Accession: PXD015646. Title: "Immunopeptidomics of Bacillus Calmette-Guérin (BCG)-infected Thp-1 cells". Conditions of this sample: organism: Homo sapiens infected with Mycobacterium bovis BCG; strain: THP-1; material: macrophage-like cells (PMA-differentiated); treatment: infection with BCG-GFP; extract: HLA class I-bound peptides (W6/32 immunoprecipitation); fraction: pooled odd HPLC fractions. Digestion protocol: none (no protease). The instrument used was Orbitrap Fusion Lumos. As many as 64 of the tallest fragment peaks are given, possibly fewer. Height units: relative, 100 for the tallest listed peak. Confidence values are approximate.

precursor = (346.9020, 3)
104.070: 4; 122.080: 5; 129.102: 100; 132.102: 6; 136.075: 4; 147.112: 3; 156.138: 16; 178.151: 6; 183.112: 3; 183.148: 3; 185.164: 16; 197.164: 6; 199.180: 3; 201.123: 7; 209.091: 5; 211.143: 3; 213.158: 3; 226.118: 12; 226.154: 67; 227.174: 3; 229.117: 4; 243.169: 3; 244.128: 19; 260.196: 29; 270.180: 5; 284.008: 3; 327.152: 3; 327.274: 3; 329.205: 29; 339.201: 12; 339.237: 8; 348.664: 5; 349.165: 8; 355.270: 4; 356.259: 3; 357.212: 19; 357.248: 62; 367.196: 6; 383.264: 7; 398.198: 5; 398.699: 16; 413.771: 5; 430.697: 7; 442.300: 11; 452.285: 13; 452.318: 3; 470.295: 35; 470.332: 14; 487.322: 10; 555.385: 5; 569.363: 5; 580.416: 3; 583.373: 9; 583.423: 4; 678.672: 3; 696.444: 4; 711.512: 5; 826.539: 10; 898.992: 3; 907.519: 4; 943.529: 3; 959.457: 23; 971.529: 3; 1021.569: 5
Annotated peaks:
- 132.102: y1 +L
- 260.196: y2 +K
- 357.248: y3 +P
- 470.332: y4 +L
- 583.423: y5 +L
- 711.512: y6 +K
- 356.259: y6^2+
- 826.539: y7 +D
- 413.771: y7^2+
- 213.158: b2 +VL
- 569.363: b5 +DKL
- 243.169: y2-NH3
- 339.237: y3-H2O
- 452.318: y4-H2O
- 185.164: a2
- 355.270: int KLL
- 357.212: int LDK
- 470.295: int LDKL
Putative peptide: VLDKLLPKL
Probability correct: 99%
PTMs: none
Formula: C50H91N11O12
Calculated monoisotopic mass: 1037.6849 Da
Precursor error: -0.7 ppm
Intensity explained: 33%
Bonds covered: 7 of 8
Source protein: SWI/SNF-related matrix-associated actin-dependent regulator of chromatin subfamily A member 5 (SMARCA5, O60264)
Order not fixed by the main ion series: V1-L2